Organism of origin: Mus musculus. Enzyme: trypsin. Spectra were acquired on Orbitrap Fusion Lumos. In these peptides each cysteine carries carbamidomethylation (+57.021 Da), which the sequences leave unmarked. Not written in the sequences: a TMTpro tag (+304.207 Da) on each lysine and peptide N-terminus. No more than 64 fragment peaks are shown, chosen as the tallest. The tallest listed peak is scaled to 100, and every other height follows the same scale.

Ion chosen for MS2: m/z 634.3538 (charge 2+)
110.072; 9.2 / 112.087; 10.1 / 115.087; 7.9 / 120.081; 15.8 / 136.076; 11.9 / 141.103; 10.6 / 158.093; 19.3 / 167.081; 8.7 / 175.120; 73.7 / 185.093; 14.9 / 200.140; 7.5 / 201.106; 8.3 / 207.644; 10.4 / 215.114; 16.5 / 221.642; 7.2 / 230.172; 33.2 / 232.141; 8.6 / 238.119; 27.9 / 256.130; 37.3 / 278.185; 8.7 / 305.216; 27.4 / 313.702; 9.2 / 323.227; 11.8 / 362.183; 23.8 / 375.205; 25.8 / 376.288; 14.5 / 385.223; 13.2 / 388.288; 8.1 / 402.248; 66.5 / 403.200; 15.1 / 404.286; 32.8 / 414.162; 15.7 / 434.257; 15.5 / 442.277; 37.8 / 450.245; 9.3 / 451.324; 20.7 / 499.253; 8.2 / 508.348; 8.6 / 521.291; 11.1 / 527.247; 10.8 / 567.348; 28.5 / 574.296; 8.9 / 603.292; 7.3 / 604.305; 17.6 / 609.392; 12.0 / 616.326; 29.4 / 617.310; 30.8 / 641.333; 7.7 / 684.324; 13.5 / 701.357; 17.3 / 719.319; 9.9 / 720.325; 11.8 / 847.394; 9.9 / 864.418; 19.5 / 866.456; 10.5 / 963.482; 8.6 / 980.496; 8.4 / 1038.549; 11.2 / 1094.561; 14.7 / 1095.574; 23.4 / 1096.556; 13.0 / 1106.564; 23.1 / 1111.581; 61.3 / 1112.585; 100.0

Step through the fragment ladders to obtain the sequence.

For precursor m/z 634.3538 and charge 2+: neutral mass 1266.693 Da.

In the y series, reading runs from the C-terminus and begins at water plus a proton (19.018):
y1 175.120: +156.102 = R
y3 402.248: +227.128 = a gap consistent with A + R, or L/I + N, or Q + V
y5 604.305: +202.057 = a gap consistent with D + S
y6 701.357: +97.052 = P
y7 864.418: +163.061 = Y
Taking the last y ion from MH+ leaves 403.28 = V with the terminal +304.21

Take a proton (1.007) as the start and read the b series from the N-terminus:
b1 404.286: +403.279 = V with the terminal +304.21
b2 567.348: +163.062 = Y
b(n) 866.456: +299.108 = an open gap
b(n) 980.496: +114.040 = N
Last b ion to whole peptide (MH+, less water): 269.19 = a gap consistent with L/I + R

The complement of y 175.120 lies 113.09 from b 980.496: L/I

What the steps support is VYP{202.057}NLR; they leave the rest open. I and L are not distinguished.

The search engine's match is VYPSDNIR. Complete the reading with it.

SD accounts for the 202.057 gap (calc. 202.059).
Peptide mass: 1266.689 Da (calculated).

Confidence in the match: 0.99
What each peak is: 112.087 immonium R-NH3 | 136.076 immonium Y | 158.093 y1-NH3 | 175.120 y1 | 305.216 tag ion | 376.288 a1 | 385.223 y3-NH3 | 402.248 y3 | 404.286 b1 | 414.162 internal PSDN | 499.253 y4-H2O | 527.247 internal PSDNI | 567.348 b2 | 604.305 y5 | 684.324 y6-NH3 | 701.357 y6 | 847.394 y7-NH3 | 864.418 y7 | 866.456 b5 | 963.482 b6-NH3 | 980.496 b6